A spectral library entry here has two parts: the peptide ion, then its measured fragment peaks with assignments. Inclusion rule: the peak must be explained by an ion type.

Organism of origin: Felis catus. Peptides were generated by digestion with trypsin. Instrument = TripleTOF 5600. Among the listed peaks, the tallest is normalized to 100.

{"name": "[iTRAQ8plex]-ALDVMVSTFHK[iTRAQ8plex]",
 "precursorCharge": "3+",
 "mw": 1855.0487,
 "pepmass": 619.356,
 "peaks": {"104.055": [9, "M immonium"], "110.073": [46, "H immonium"], "294.693": [14, "y2++"], "305.210": [22, "whole tag"], "376.247": [31, "b1+"], "451.315": [72, "y1+"], "489.342": [12, "b2+"], "588.375": [22, "y2+"], "604.361": [100, "b3+"], "703.436": [28, "b4+"], "834.458": [26, "b5+"]}}
Estimated confidence: 0.99

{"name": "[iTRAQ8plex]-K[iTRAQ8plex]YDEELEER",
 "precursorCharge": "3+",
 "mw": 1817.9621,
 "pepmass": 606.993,
 "peaks": {"136.076": [40, "Y immonium"], "158.094": [27, "y1-NH3+"], "175.120": [77, "y1+"], "304.163": [100, "y2+"], "737.506": [27, "b1+"], "804.385": [35, "y6+"], "919.383": [43, "y7+"], "1015.622": [40, "b3+"], "1082.464": [52, "y8+"], "1144.661": [23, "b4+"], "1273.674": [30, "b5+"], "1818.966": [89, "precursor+"]}}
Estimated confidence: 0.99